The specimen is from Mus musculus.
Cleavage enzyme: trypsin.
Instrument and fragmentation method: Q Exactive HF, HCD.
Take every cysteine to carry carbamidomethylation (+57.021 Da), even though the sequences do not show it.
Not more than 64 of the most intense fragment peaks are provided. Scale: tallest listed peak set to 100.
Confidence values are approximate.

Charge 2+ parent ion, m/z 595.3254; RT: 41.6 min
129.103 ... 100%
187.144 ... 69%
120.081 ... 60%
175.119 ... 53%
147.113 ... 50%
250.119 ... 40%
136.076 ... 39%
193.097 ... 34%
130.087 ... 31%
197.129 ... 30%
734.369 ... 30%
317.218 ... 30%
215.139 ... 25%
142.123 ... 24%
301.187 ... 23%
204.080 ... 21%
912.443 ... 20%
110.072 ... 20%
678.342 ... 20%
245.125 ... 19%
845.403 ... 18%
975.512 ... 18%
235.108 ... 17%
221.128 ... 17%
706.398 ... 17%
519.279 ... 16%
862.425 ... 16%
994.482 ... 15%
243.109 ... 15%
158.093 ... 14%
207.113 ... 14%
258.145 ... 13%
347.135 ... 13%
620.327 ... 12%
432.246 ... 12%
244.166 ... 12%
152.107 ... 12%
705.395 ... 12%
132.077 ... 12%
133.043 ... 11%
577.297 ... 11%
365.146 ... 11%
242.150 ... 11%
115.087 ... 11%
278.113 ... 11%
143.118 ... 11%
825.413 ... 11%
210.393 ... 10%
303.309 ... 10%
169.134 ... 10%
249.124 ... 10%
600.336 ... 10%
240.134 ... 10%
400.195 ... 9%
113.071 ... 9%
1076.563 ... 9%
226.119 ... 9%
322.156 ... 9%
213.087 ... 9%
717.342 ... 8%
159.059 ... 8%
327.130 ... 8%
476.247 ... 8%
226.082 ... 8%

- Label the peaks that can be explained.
  147.11: y1 +K, 317.22: y3 +GI, 432.25: y4 +D, 519.28: y5 +S, 620.33: y6 +T, 734.37: y7 +N, 862.43: y8 +Q, 975.51: y9 +L, 1076.56: y10 +T, 215.14: b2 +IT, 129.10: y1-18, 130.09: y1-17, 717.34: y7-17, 845.40: y8-17, 197.13: b2-18, 912.44: b9-18, 187.14: a2

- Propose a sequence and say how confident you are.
  ITLQNTSDGIK, near certain

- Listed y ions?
  y1, y3, y4, y5, y6, y7, y8, y9 and y10.